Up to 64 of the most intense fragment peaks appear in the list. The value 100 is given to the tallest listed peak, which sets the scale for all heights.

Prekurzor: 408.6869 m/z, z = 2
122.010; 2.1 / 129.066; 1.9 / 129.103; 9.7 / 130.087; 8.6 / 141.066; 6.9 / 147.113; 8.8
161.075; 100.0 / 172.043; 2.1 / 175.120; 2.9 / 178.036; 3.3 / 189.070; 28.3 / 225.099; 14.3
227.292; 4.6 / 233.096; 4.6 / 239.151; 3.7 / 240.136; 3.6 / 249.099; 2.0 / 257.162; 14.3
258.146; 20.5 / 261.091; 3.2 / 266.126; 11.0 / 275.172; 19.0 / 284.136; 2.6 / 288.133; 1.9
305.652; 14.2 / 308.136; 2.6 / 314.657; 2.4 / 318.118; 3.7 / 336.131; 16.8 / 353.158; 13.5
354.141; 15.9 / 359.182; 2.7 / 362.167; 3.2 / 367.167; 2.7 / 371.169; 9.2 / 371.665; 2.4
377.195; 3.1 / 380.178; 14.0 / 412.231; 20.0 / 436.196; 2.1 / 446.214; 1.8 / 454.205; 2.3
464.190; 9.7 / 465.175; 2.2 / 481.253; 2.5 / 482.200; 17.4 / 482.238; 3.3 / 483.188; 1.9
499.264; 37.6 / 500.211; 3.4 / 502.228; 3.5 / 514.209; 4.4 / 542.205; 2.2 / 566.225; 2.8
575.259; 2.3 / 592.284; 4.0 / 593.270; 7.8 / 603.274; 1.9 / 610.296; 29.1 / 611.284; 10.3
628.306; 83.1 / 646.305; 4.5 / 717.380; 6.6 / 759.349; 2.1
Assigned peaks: 147.113 -> y1 +K; 275.172 -> y2 +Q; 412.231 -> y3 +H; 499.264 -> y4 +S; 628.306 -> y5 +E; 314.657 -> y5++; 759.349 -> y6 +M; 380.178 -> y6++; 189.070 -> b2 +GM; 542.205 -> b5 +ESH; 129.103 -> y1-H2O; 130.087 -> y1-NH3; 257.162 -> y2-H2O; 258.146 -> y2-NH3; 481.253 -> y4-H2O; 482.238 -> y4-NH3; 610.296 -> y5-H2O; 611.284 -> y5-NH3; 305.652 -> y5-H2O++; 371.169 -> y6-H2O++; 371.665 -> y6-NH3++; 161.075 -> a2; 514.209 -> a5; 225.099 -> int(SH); 233.096 -> int(ME-CO); 261.091 -> int(ME); 266.126 -> int(HQ); 336.131 -> int(ESH-H2O); 353.158 -> int(SHQ); 354.141 -> int(ESH); 482.200 -> int(ESHQ)
Candidates: {"GMESHQK": "confident"}
Chemical formula: C32H53N11O12S
Calculated mass: 815.3596 Da
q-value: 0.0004
Peptide ends: one end was not made by the enzyme
Order not shown by the fragments: none

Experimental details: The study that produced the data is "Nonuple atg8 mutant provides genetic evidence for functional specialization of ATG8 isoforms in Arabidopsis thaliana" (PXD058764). The specimen is from Arabidopsis thaliana. Sample conditions: strain: Col-0; material: seedlings, 7-day-old; extract: streptavidin pull-down of biotinylated proteins, on-bead trypsin digest. Digestion of the proteins employed trypsin. The fragmentation method was HCD, and the measurements were made on Orbitrap Exploris 480.